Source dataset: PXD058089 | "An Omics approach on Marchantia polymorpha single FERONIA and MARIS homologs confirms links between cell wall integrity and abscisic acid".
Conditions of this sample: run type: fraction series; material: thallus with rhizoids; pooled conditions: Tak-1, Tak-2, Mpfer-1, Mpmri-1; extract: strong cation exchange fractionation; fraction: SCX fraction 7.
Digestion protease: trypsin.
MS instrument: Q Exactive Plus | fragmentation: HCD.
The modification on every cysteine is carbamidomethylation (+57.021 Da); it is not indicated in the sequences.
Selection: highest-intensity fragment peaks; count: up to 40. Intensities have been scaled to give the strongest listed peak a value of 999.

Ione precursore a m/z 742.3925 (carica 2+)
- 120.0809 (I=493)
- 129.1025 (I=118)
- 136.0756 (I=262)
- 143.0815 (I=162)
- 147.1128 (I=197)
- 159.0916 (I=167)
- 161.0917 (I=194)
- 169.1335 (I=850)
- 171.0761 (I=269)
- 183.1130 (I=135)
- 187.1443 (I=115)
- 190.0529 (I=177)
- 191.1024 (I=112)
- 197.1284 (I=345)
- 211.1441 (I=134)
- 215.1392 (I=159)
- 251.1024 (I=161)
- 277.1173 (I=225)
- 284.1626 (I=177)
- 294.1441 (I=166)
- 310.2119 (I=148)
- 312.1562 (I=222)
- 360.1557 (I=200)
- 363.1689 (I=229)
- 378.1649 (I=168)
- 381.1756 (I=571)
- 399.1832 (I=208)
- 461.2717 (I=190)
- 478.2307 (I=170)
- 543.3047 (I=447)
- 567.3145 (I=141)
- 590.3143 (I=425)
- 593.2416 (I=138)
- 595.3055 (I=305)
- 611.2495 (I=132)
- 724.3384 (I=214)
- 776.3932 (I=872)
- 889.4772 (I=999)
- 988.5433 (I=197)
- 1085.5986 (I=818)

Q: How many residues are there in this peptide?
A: 13 residues.

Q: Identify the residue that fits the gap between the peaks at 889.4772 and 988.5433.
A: Observed difference: 99.0661. Matching residue: valine (V). Residue mass: 99.0684.

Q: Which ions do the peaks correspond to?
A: 889.4772 -> y7, 776.3932 -> y6, 169.1335 -> internal PV-CO, 1085.5986 -> y9, 381.1756 -> b4-H2O, 543.3047 -> y9^2+, 590.3143 -> y5, 197.1284 -> internal PV, 595.3055 -> b6, 312.1562 -> b3, 399.1832 -> b4, 988.5433 -> y8, 147.1128 -> y1, 461.2717 -> y4, 284.1626 -> a3, 478.2307 -> b5-H2O, 159.0916 -> imm W, 294.1441 -> b3-H2O, 310.2119 -> internal PVL, 567.3145 -> a6, 183.1130 -> a2, 129.1025 -> y1-H2O

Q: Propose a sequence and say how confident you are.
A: {"(-17.03)-QVTSPVLWENSLK": "99%"}

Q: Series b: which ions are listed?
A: b3, b4 and b6.

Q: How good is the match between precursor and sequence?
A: Theoretical m/z = 742.3932, thus error = -0.9 ppm.

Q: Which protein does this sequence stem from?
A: Malonyl-CoA:ACP transacylase (MAT) domain-containing protein (AXG93_2550s1400, A0A176VNC4), residues 339 to 351; number of other genes with the same peptide: 1.